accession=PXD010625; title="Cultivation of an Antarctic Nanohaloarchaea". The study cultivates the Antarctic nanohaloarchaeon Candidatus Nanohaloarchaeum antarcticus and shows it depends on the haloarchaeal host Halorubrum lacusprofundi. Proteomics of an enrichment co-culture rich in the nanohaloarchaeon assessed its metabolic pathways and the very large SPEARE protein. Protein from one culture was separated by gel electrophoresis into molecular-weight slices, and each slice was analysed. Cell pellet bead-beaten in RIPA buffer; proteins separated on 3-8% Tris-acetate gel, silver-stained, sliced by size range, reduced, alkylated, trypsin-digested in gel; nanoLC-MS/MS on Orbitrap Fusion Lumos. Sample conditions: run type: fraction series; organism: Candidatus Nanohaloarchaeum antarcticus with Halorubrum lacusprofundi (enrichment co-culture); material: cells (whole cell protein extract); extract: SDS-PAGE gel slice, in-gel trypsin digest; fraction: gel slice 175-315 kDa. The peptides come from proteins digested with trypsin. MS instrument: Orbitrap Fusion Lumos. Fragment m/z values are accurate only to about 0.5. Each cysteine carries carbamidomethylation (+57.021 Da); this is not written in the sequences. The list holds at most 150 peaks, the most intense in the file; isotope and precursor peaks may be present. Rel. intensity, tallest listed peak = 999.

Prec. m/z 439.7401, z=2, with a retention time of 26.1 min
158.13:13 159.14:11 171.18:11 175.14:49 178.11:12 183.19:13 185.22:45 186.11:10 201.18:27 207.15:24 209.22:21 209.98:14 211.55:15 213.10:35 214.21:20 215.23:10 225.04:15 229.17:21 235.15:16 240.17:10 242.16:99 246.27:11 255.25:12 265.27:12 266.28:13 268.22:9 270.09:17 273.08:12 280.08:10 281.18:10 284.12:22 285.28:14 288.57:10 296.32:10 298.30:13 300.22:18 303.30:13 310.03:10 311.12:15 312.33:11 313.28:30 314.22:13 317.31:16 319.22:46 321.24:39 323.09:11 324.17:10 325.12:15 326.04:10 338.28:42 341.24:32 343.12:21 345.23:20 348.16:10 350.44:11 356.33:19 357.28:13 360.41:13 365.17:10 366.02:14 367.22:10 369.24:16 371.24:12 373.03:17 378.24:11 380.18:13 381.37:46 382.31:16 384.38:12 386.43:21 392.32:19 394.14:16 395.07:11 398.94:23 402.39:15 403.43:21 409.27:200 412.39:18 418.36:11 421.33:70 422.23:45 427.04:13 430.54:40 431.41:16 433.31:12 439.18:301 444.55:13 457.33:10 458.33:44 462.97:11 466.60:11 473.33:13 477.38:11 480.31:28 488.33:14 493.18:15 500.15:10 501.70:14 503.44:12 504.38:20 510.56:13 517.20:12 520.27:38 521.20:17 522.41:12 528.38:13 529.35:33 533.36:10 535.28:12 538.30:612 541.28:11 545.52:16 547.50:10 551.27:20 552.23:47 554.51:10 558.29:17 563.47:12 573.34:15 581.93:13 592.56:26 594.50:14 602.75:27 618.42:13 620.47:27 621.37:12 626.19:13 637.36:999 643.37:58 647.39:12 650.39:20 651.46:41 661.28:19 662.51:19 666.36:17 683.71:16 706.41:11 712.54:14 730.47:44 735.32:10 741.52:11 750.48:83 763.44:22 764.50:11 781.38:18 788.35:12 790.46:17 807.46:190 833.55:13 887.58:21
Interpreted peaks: 637.36 y5 | 538.30 y4 | 409.27 y3 | 807.46 y7 | 242.16 b3 | 750.48 y6 | 175.14 y1 | 319.22 y5^2+ | 338.28 y2 | 321.24 y2-17 | 520.27 y4-18 | 341.24 b4 | 313.28 a4 | 521.20 y4-18 13C
Candidate: AGIVEAYR
Conf.: 99%
Molecular formula: C39H63N11O12 | Monoisotopic mass: 877.4658 Da | Error: -0.1 ppm | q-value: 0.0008